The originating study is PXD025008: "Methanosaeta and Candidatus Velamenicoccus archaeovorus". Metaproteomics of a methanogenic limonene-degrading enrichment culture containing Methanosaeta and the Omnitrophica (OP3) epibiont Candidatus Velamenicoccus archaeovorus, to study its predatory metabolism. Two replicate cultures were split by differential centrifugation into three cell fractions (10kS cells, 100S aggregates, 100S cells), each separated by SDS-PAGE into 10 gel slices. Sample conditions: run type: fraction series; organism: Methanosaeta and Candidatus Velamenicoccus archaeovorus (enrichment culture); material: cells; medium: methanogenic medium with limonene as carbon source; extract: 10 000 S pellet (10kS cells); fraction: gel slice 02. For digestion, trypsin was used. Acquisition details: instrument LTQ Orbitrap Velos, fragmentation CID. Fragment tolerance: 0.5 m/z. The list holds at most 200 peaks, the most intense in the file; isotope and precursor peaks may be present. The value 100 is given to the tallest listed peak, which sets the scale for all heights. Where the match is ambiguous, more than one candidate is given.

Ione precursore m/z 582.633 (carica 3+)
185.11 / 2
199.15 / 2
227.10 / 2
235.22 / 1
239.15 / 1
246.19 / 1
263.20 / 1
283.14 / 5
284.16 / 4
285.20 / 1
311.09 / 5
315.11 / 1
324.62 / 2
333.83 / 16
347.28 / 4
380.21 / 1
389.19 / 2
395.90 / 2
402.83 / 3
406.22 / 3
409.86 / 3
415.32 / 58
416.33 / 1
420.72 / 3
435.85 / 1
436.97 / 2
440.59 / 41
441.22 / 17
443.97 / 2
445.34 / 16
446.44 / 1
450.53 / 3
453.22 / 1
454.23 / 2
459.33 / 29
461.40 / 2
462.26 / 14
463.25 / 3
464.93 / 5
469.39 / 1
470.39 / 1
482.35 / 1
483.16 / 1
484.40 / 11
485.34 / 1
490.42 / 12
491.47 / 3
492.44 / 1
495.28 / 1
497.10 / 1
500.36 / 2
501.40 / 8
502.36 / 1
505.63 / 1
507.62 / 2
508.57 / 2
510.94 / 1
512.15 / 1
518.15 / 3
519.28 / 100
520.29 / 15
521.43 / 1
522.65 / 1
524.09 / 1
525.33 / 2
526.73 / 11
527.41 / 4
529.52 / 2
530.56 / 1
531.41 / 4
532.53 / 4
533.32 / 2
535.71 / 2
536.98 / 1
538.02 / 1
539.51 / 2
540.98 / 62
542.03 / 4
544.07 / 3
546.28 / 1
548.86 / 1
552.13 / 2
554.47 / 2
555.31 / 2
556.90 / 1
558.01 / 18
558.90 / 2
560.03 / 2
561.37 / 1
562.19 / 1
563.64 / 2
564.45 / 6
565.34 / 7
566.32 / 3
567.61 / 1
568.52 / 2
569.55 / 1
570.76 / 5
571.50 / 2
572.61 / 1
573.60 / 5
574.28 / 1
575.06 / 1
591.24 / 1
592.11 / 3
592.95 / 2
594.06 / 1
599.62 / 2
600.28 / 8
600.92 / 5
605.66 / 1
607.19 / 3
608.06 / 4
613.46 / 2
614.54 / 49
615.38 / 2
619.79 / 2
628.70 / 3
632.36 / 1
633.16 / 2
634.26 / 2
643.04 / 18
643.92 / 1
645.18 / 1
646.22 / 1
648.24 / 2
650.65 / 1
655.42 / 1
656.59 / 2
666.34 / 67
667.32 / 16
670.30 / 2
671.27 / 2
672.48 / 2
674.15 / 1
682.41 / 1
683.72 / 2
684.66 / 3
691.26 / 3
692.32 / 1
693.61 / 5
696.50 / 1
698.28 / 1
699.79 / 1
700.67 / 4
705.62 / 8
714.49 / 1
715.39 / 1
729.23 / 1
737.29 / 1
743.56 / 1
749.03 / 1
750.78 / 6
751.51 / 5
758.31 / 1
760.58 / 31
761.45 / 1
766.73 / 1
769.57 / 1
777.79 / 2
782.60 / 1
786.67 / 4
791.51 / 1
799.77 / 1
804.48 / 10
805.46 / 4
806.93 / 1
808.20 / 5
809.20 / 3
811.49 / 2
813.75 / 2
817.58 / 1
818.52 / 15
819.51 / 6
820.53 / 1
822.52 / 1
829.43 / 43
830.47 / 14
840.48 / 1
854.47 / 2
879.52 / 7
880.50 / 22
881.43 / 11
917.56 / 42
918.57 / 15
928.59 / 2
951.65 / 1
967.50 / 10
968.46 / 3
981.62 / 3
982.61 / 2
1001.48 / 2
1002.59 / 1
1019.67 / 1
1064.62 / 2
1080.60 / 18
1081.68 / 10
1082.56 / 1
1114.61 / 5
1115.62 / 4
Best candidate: LLPHEDIVYFGDTAR
Confidence: very high
Close rivals: nothing close
PTMs: none
Chemical formula: C80H120N20O24
Theoretical neutral mass: 1744.8784 Da
Backbone bonds with an ion: 8 of 14
Measured neutral mass: 1744.877 Da
Stretches of unproven order: P3-H4, E5-I7, T13-R15
Matched peaks: 333.83 = y6^2, 347.28 = y3, 409.86 = b7^2, 415.32 = y7^2, 459.33 = b8^2, 461.40 = b4, 462.26 = y4, 463.25 = y4 isotope, 464.93 = y8^2, 519.28 = y5, 520.29 = y5 isotope, 540.98 = b9^2, 614.54 = b10^2, 643.04 = b11^2, 666.34 = y6, 667.32 = y6 isotope, 760.58 = y13^2, 818.52 = b7, 819.51 = b7 isotope, 829.43 = y7, 830.47 = y7 isotope, 917.56 = b8, 918.57 = b8 isotope, 1080.60 = b9, 1081.68 = b9 isotope